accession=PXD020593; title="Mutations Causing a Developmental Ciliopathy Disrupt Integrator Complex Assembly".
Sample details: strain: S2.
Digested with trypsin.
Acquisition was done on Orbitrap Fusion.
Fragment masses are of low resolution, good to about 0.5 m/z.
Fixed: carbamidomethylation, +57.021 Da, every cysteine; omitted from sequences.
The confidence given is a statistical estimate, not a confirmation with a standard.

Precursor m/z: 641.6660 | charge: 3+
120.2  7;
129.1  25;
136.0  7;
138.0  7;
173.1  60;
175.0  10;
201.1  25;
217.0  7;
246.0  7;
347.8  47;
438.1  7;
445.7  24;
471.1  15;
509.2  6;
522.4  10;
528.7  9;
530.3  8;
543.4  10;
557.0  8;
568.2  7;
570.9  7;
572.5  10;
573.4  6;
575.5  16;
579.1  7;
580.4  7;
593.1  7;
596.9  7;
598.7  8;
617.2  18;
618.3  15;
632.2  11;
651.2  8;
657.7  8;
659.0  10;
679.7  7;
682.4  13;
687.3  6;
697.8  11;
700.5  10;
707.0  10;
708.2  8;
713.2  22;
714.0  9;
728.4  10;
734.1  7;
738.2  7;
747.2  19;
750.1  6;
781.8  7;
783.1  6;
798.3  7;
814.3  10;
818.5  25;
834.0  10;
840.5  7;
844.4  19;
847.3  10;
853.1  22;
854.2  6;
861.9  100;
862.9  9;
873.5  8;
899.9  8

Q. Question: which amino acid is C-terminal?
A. R, arginine.

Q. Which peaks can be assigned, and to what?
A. {"y(1)+ +R": 175.0, "y(4)+ +PAK": 471.1, "y(7)+ +AGN": 713.2, "y(8)+ +T": 814.3, "y(11)++ +NNT": 572.5, "y(13)++ +NH": 697.8, "y(14)++ +V": 747.2, "y(15)++ +A": 783.1, "y(15)+++": 522.4, "y(16)++ +A": 818.5, "y(17)++ +S": 861.9, "b(2)+ +SL": 201.1, "y(5)-NH3+": 568.2, "a(2)+": 173.1, "y(7)+ isotope": 714.0}

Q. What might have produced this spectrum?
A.
1. SLSAAVNHNNTTAGNPAKR (prob. 99%)

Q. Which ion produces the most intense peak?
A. What appears at m/z 861.9 is y(17)++, namely the last 17 residues (SAAVNHNNTTAGNPAKR), charge 2+.

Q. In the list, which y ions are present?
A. y1, y4, y7, y8, y11, y13, y14, y15, y16 and y17.

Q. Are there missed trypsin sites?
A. Missed sites: 1, after K18.

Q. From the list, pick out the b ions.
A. b2.